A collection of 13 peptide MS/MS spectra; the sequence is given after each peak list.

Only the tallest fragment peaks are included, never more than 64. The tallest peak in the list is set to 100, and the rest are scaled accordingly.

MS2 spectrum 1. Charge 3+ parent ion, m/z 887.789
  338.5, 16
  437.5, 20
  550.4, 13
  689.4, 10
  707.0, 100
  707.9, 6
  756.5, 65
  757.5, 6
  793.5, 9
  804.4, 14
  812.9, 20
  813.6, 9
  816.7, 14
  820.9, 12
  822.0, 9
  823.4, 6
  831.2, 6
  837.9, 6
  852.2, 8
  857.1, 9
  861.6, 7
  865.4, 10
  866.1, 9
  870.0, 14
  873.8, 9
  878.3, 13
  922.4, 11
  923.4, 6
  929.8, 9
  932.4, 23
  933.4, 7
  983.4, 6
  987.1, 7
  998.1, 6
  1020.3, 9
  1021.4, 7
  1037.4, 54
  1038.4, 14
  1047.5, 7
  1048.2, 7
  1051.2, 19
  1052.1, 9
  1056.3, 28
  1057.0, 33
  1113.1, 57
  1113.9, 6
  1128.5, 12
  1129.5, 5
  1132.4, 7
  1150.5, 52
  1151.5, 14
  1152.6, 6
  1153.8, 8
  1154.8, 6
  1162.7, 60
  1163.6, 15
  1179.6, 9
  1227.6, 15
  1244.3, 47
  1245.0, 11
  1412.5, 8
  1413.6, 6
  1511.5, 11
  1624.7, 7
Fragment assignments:
550.4: y4
793.5: y6
922.4: y7
1037.4: y8
1150.5: y9
816.7: y14++
865.4: y15++
929.8: y16++
987.1: y17++
1051.2: y18++
689.4: b7
804.4: b8
932.4: b9
1128.5: b11
1227.6: b12
1412.5: b14
707.0: b14++
756.5: b15++
1624.7: b16
812.9: b16++
1057.0: b20++
1113.1: b21++
1162.7: b22++
1244.3: b23++
1132.4: y9-H2O
861.6: b17-H2O++
1047.5: b20-H2O++
1153.8: b22-H2O++
923.4: y7 iso1
933.4: b9 iso1
1038.4: y8 iso1
1129.5: b11 iso1
1151.5: y9 iso1
1413.6: b14 iso1
Peptide matches: {"AAAYALQDQPVVNAVIDENEIVYR": "firm"}
Molecular formula: C118H185N31O39
Monoisotopic mass: 2660.3446 Da
Organism: Bemisia tabaci

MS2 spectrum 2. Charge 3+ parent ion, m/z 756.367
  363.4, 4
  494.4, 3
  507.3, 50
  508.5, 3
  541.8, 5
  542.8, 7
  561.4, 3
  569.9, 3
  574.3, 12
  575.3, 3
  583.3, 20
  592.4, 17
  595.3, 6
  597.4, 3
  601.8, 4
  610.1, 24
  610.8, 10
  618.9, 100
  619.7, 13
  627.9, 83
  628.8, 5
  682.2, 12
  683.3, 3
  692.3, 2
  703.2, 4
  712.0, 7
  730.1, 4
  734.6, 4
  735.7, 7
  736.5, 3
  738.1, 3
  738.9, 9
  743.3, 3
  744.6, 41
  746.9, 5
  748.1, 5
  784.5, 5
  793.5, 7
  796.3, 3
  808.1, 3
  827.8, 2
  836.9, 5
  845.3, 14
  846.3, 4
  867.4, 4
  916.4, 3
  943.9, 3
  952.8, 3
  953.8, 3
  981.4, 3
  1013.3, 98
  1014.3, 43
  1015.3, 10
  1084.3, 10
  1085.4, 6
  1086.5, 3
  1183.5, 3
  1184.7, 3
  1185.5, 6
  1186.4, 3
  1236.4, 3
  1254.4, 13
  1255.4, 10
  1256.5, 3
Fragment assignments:
595.3: y5
682.2: y6
845.3: y7
916.4: y8
1013.3: y9
507.3: y9++
1084.3: y10
542.8: y10++
1185.5: y11
796.3: b7
867.4: b8
981.4: b9
541.8: b10++
1183.5: b11
592.4: b11++
1254.4: b12
627.9: b12++
712.0: b14++
793.5: b15++
836.9: b16++
583.3: b11-H2O++
618.9: b12-H2O++
683.3: y6 iso1
846.3: y7 iso1
1014.3: y9 iso1
1085.4: y10 iso1
1184.7: b11 iso1
1186.4: y11 iso1
1255.4: b12 iso1
Peptide matches: {"RPATQNQANTTAPAYSTMSTR": "firm"}
Molecular formula: C92H151N31O34S
Monoisotopic mass: 2266.0760 Da
Organism: Bemisia tabaci

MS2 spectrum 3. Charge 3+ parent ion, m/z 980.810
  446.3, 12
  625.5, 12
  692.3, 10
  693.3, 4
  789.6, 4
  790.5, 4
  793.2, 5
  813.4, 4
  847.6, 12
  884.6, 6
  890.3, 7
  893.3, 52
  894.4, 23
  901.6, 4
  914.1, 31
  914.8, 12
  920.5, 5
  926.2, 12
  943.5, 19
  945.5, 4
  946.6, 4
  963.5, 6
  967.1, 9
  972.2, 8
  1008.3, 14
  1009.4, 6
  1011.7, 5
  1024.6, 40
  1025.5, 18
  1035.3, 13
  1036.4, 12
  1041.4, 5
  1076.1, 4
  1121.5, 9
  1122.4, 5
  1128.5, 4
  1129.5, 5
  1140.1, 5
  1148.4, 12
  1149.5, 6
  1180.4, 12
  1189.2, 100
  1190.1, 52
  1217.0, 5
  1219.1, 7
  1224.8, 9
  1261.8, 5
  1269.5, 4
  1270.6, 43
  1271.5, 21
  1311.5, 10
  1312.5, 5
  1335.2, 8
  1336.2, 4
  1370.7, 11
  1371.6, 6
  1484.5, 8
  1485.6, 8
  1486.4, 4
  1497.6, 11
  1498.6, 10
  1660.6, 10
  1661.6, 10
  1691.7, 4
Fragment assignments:
893.3: y8
1008.3: y9
1121.5: y10
625.5: y11++
1011.7: y17++
1076.1: y18++
1189.2: y20++
793.2: y20+++
1270.6: y21++
847.6: y21+++
1335.2: y22++
1370.7: y23++
914.1: y23+++
943.5: y24+++
1691.7: b14
967.1: b16++
1024.6: b17++
894.4: y8 iso1
1009.4: y9 iso1
1122.4: y10 iso1
Peptide matches: {"LSAEYPEEWKEITDKLDPTGEQYAK": "firm"}
Molecular formula: C132H198N30O46
Monoisotopic mass: 2939.4076 Da

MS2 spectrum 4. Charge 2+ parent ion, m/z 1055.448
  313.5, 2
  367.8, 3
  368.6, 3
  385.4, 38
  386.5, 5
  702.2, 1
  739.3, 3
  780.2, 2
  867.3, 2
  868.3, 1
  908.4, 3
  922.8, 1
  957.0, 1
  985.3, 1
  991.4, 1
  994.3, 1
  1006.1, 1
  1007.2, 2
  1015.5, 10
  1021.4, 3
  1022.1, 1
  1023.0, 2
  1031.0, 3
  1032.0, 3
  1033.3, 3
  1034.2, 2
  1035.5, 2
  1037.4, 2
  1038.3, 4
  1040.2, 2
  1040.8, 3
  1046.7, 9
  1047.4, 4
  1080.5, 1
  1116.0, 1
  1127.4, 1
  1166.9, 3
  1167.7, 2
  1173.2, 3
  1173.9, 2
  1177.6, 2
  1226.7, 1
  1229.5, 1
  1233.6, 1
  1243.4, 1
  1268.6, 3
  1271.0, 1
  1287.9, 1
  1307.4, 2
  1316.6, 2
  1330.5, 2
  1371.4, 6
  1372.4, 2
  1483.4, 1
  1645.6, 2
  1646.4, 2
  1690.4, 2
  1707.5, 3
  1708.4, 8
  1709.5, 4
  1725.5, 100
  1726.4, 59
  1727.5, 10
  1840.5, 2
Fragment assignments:
780.2: y7
867.3: y8
1371.4: y12
1725.5: y15
385.4: b3
739.3: b6
1330.5: b11
1707.5: y15-H2O
1708.4: y15-NH3
386.5: b3 iso1
868.3: y8 iso1
1372.4: y12 iso1
1709.5: y15-NH3 iso1
1726.4: y15 iso1
Peptide matches: {"RIDPQELC(+45.99)NQSPC(+45.99)GSNTR": "good"}
Molecular formula: C81H136N28O30S4
Monoisotopic mass: 2108.8860 Da
Organism: Bemisia tabaci

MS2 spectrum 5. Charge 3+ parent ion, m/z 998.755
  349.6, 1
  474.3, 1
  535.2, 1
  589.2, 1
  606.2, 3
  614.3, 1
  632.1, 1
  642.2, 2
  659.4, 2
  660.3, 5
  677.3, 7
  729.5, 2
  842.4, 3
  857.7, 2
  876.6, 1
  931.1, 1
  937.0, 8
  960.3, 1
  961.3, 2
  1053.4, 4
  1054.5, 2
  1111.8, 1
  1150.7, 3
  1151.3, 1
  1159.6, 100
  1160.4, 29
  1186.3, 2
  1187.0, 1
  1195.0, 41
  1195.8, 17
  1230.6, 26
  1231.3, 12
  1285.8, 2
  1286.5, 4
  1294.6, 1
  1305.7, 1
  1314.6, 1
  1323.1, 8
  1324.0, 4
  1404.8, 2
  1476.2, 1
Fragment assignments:
729.5: y6
842.4: y7
1053.4: y18++
1159.6: y20++
1195.0: y21++
1230.6: y22++
1323.1: y24++
937.0: y25+++
606.2: b6
677.3: b7
1150.7: y20-H2O++
660.3: b7-NH3
Peptide matches: {"GEYGQAAPDADTEEEDEDDDLPKKDEL": "good"}
Molecular formula: C123H184N30O57
Monoisotopic mass: 2993.2422 Da
Organism: Bemisia tabaci

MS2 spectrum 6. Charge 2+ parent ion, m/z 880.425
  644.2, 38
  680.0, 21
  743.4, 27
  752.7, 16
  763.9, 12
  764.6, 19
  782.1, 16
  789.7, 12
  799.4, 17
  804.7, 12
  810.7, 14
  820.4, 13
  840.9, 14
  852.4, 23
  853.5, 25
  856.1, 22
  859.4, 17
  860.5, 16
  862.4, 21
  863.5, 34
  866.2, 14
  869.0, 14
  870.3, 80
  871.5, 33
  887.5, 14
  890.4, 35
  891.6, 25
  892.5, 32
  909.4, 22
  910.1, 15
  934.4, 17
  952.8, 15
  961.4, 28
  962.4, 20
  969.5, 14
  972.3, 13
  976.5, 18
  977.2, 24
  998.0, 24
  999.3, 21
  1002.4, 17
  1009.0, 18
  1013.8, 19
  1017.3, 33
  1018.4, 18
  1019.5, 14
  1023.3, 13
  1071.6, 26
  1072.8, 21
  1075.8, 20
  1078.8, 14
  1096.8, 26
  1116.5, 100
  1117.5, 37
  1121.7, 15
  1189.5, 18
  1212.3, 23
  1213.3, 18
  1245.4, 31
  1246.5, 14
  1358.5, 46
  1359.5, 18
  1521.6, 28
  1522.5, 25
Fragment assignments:
644.2: y5
743.4: y6
890.4: y7
961.4: y8
1189.5: y10
799.4: b8
870.3: b9
1017.3: b10
1116.5: b11
1245.4: b12
1358.5: b13
1521.6: b14
999.3: b10-H2O
962.4: y8 iso1
1018.4: b10 iso1
1117.5: b11 iso1
1246.5: b12 iso1
1522.5: b14 iso1
Peptide matches: {"DIGDGLDLAFVELYGY": "firm"}
Molecular formula: C82H118N16O27
Monoisotopic mass: 1758.8352 Da
Organism: Bemisia tabaci

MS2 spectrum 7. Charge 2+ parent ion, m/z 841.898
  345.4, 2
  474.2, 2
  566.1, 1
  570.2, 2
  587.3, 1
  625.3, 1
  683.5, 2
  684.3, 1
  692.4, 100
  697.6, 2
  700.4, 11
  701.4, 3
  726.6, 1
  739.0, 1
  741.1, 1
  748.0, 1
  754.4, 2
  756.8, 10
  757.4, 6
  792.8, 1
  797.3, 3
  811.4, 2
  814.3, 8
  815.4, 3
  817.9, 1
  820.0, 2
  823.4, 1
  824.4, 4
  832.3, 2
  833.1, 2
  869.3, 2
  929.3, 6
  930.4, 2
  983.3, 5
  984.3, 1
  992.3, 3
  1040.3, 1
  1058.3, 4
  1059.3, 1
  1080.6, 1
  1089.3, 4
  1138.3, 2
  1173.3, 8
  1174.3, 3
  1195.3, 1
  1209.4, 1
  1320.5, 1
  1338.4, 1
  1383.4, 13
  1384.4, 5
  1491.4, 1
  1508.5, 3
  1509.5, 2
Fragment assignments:
700.4: y6
814.3: y7
929.3: y8
1058.3: y9
1173.3: y10
1383.4: y12
692.4: y12++
756.8: y13++
754.4: b7
869.3: b8
983.3: b9
1508.5: b14
701.4: y6 iso1
815.4: y7 iso1
930.4: y8 iso1
984.3: b9 iso1
1059.3: y9 iso1
1174.3: y10 iso1
1384.4: y12 iso1
1509.5: b14 iso1
Peptide matches: {"AVEPIDEDNPEEGIR": "firm"}
Molecular formula: C70H111N19O29
Monoisotopic mass: 1681.7795 Da
Organism: Bemisia tabaci

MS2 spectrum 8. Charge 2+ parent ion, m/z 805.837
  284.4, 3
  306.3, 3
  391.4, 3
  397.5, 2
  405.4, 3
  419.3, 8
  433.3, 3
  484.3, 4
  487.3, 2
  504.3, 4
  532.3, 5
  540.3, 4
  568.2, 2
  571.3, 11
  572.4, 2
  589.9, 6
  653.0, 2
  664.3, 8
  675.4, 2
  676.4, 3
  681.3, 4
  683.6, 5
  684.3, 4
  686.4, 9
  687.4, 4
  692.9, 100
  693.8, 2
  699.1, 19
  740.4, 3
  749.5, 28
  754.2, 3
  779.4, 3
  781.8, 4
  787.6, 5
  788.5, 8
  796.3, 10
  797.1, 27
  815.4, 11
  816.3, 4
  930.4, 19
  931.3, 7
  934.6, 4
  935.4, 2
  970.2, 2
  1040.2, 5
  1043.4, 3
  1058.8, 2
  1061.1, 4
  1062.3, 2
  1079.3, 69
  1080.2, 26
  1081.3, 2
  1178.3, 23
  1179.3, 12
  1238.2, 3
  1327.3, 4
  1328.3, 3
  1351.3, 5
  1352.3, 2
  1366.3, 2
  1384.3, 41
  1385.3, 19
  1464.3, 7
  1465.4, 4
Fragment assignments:
484.3: y4
571.3: y5
686.4: y6
815.4: y7
930.4: y8
1079.3: y9
540.3: y9++
1178.3: y10
1327.3: y11
664.3: y11++
1384.3: y12
692.9: y12++
749.5: y13++
433.3: b4
532.3: b5
681.3: b6
796.3: b7
1040.2: b9
1351.3: b12
1464.3: b13
1366.3: y12-H2O
504.3: a5
653.0: a6
797.1: prec-H2O++
572.4: y5 iso1
687.4: y6 iso1
816.3: y7 iso1
931.3: y8 iso1
1080.2: y9 iso1
1179.3: y10 iso1
1328.3: y11 iso1
1352.3: b12 iso1
1385.3: y12 iso1
1465.4: b13 iso1
Peptide matches: {"IIGC(+45.99)VC(+45.99)DEDSSHIK": "firm"}
Molecular formula: C64H107N17O23S4
Monoisotopic mass: 1609.6609 Da
Organism: Bemisia tabaci

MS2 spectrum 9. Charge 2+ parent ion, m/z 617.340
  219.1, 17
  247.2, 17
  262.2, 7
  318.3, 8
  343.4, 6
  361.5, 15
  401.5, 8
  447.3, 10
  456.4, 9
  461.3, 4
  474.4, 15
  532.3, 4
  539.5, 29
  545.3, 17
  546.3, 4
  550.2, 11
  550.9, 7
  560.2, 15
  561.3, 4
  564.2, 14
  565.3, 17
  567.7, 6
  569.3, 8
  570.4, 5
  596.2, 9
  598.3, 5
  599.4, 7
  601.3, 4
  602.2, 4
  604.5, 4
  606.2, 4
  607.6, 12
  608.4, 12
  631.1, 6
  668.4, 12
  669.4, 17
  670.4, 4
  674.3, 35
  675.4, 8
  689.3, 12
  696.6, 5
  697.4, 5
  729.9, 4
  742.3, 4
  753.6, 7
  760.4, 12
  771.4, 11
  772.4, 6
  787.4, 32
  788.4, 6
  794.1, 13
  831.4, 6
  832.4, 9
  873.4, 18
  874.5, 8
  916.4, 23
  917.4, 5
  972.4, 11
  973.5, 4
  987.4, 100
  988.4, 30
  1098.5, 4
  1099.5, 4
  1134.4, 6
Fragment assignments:
262.2: y2
474.4: y4
545.3: y5
674.3: y6
787.4: y7
916.4: y8
987.4: y9
247.2: b2
447.3: b4
560.2: b5
689.3: b6
760.4: b7
873.4: b8
972.4: b9
742.3: b7-H2O
219.1: a2
532.3: a5
608.4: prec-H2O++
546.3: y5 iso1
561.3: b5 iso1
675.4: y6 iso1
788.4: y7 iso1
874.5: b8 iso1
917.4: y8 iso1
973.5: b9 iso1
988.4: y9 iso1
Peptide matches: {"VFAELEAIVDK": "firm"}
Molecular formula: C57H92N12O18
Monoisotopic mass: 1232.6653 Da
Organism: Bemisia tabaci

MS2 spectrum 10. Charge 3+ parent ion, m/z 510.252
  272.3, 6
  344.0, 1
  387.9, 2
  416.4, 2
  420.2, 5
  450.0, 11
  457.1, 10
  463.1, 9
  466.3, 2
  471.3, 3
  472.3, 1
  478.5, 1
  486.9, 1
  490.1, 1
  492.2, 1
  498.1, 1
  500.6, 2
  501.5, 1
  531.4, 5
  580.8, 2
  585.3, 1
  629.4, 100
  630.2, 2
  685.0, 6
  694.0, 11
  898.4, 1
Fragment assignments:
898.4: y8
450.0: y8++
531.4: y9++
580.8: y10++
629.4: y11++
420.2: y11+++
694.0: y12++
463.1: y12+++
272.3: b3
685.0: y12-H2O++
Peptide matches: {"AAEPVYPDAHPAYK": "firm"}
Molecular formula: C71H101N17O21
Monoisotopic mass: 1527.7358 Da
Organism: Bemisia tabaci

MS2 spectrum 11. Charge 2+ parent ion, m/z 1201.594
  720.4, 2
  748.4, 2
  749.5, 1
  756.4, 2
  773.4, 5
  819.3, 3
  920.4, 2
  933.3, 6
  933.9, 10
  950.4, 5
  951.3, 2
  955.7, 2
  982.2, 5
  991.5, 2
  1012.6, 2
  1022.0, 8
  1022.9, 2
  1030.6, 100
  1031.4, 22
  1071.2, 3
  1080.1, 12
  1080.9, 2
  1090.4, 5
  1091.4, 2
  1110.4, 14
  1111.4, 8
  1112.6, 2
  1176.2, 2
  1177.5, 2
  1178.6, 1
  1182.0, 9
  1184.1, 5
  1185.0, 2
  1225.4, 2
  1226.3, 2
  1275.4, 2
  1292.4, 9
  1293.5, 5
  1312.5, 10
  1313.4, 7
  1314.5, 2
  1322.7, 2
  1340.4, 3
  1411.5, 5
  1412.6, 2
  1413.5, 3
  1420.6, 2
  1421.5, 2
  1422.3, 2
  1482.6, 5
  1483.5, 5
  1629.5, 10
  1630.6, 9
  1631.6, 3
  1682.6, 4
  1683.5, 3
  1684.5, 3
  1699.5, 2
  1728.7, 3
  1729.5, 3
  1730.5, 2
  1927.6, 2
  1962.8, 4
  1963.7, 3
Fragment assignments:
819.3: y7
1110.4: y10
1312.5: y12
1411.5: y13
1482.6: y14
1629.5: y15
1728.7: y16
933.9: y17++
1962.8: y18
1030.6: y19++
1080.1: y20++
773.4: b7
1090.4: b10
1177.5: b11
1292.4: b12
1420.6: b14
1682.6: b16
1927.6: b18
1275.4: b12-NH3
1022.0: y19-H2O++ or y19-NH3++
1091.4: b10 iso1
1111.4: y10 iso1
1178.6: b11 iso1
1293.5: b12 iso1
1313.4: y12 iso1
1412.6: y13 iso1
1421.5: b14 iso1
1483.5: y14 iso1
1630.6: y15 iso1
1683.5: b16 iso1
1963.7: y18 iso1
Peptide matches: {"NEVPPHVFAVSDGAYVNMLTNK": "firm"}
Molecular formula: C107H164N28O33S
Monoisotopic mass: 2401.1736 Da
Organism: Bemisia tabaci

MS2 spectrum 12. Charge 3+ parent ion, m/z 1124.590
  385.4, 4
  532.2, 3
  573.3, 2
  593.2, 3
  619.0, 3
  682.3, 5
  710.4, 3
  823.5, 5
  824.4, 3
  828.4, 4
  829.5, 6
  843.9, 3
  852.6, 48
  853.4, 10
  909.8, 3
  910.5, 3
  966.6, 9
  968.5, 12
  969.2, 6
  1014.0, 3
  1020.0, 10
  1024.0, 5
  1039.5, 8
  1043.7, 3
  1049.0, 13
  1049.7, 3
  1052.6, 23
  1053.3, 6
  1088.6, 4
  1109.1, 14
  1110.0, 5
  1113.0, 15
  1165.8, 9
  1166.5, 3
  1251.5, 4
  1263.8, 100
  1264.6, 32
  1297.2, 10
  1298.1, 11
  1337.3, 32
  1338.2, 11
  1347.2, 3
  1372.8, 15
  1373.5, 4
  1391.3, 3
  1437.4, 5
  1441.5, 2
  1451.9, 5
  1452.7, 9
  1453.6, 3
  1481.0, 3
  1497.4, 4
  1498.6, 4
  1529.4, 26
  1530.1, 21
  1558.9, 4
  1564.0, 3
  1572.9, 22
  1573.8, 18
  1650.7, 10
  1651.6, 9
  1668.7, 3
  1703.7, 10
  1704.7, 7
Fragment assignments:
573.3: y5
710.4: y6
823.5: y7
1703.7: y16
852.6: y16++
966.6: y18++
1024.0: y19++
1052.6: y20++
1109.1: y21++
1165.8: y22++
1263.8: y24++
1337.3: y25++
1372.8: y26++
1437.4: y27++
1481.0: y28++
1529.4: y29++
1020.0: y29+++
1572.9: y30++
1049.0: y30+++
1668.7: b16
682.3: b7-NH3
828.4: b8-H2O
829.5: b8-NH3
1650.7: b16-H2O
1391.3: b27-H2O++
1497.4: b29-H2O++
824.4: y7 iso1
1651.6: b16-H2O iso1
1704.7: y16 iso1
Peptide matches: {"QVSPSEAFPVLLGDIDPSGNLNANILHLVGER": "firm"}
Molecular formula: C149H239N41O48
Monoisotopic mass: 3370.7521 Da
Organism: Bemisia tabaci

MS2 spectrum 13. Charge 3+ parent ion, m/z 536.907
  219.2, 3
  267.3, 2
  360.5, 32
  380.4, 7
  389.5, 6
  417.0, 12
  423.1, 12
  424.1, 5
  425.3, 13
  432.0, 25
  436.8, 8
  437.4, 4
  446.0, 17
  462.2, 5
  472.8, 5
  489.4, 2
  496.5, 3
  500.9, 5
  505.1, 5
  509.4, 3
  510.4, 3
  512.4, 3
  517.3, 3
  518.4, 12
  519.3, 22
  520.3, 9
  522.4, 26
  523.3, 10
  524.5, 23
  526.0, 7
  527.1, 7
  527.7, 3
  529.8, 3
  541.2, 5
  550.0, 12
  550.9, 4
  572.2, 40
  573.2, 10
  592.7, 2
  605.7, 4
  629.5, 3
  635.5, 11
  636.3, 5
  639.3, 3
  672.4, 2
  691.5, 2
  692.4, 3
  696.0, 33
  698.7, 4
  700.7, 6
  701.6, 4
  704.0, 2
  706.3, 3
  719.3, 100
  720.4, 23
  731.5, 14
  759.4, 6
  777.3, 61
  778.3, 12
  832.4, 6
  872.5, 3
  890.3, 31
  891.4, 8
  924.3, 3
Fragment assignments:
572.2: y4
719.3: y5
360.5: y5++
832.4: y6
417.0: y6++
696.0: y11++
731.5: y12++
219.2: b2
462.2: b4
706.3: b6
777.3: b7
890.3: b8
446.0: b8++
519.3: b9++
573.2: y4 iso1
720.4: y5 iso1
778.3: b7 iso1
891.4: b8 iso1
Peptide matches: {"FADKEDAIFFC(+45.99)EK": "firm"}
Molecular formula: C73H105N15O22S2
Monoisotopic mass: 1607.7000 Da
Organism: Bemisia tabaci

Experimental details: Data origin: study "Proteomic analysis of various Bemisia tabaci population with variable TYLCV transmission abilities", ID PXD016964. Sample source (organism): Bemisia tabaci. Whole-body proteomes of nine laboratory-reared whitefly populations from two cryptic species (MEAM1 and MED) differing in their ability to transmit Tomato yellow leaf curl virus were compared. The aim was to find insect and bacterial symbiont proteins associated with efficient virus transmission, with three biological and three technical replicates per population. Experimental condition: material: whole adult insects; medium: cotton seedlings. Protein cleavage by trypsin. Spectrometer: LTQ Orbitrap Velos. Fragments were measured at unit resolution, so match them within 0.5 m/z.